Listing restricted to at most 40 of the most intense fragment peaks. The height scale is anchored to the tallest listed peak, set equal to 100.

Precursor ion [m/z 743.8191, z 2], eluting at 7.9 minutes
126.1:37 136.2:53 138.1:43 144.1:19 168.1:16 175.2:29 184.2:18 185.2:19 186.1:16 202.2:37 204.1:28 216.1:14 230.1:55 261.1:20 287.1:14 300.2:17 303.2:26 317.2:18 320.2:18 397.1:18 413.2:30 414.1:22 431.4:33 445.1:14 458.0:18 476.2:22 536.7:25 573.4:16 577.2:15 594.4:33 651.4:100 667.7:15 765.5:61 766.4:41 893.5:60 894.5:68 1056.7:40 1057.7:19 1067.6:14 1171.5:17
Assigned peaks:
  175.2 y1 +R
  303.2 y2 +Q
  651.4 y5 +GYQ
  765.5 y6 +N
  1056.7 y8 +YQ
  230.1 b2 +ND
  317.2 b3 +S
  300.2 b3-17
  577.2 b5-17
  202.2 a2
  413.2 b4-18 or y3-18
  431.4 y3 or b4
  594.4 y4 or b5
  893.5 y7 or b8
  136.2 imm Y
  1057.7 y8 isotope
Candidates, best first:
* NDSNYQNGYQQR (99%)
Chemical formula: C60H87N21O24 | Calculated monoisotopic mass: 1485.6233 Da | Intensity explained: 53% | Backbone bonds with an ion: 7 of 11 | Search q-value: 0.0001 | From protein: Caprin homolog (409086, A0A7M7R323) | Position in protein: 596-607 | Protein's organism: Apis mellifera | Observed mass: 1485.624 Da | Residues the ladder does not order: N1-D2, Y5-Q6, G8-Q10

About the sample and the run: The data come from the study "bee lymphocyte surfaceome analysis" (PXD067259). The origin of the sample is Apis mellifera. Digested with trypsin. Measured on Orbitrap Exploris 240 (HCD). Fragments were measured at unit resolution, so match them within 0.5 m/z.